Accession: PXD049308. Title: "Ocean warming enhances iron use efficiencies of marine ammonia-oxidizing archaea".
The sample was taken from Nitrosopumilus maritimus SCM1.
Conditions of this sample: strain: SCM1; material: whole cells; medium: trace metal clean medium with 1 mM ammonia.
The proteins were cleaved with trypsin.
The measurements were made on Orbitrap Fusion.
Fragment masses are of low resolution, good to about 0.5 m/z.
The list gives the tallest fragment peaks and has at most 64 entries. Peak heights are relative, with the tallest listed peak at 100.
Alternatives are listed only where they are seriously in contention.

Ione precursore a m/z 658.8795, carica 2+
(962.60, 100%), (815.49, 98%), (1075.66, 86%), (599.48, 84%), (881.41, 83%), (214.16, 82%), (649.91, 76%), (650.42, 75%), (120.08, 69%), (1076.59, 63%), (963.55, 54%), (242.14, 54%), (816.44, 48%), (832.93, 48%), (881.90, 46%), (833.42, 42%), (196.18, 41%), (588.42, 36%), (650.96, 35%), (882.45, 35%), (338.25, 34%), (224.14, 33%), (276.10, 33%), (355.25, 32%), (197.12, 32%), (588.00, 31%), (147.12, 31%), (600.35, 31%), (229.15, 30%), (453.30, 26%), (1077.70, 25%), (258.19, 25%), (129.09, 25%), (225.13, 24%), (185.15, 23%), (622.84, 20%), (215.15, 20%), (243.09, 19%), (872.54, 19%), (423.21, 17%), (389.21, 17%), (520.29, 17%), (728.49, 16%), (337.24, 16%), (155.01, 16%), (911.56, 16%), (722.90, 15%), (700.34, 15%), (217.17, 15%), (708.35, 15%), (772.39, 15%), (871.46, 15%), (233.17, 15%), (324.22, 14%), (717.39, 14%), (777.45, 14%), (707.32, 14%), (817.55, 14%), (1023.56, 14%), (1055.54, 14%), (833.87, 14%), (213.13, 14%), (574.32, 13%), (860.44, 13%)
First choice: QLLFSEPIIEK (prob. 0.99)
Chemical formula: C62H101N13O18; Theoretical neutral mass: 1315.7388 Da; Error: +4.3 ppm; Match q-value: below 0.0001; Source protein: Lipid-A-disaccharide synthase (Nmar_0093, A9A132); Position in protein: 12-22; Measured neutral mass: 1315.744 Da
Matched peaks:
  120.08 F immonium
  129.09 y1-H2O
  147.12 y1
  214.16 a2
  224.14 b2-H2O
  242.14 b2
  258.19 y2-H2O
  276.10 y2
  337.24 b3-H2O
  338.25 b3-NH3
  355.25 b3
  389.21 y3
  599.48 y5
  600.35 y5 isotope
  649.91 precursor-H2O^2
  700.34 b6-H2O
  728.49 y6
  815.49 y7
  816.44 y7 isotope
  911.56 b8-NH3
  962.60 y8
  963.55 y8 isotope
  1023.56 b9-H2O
  1075.66 y9
  1076.59 y9 isotope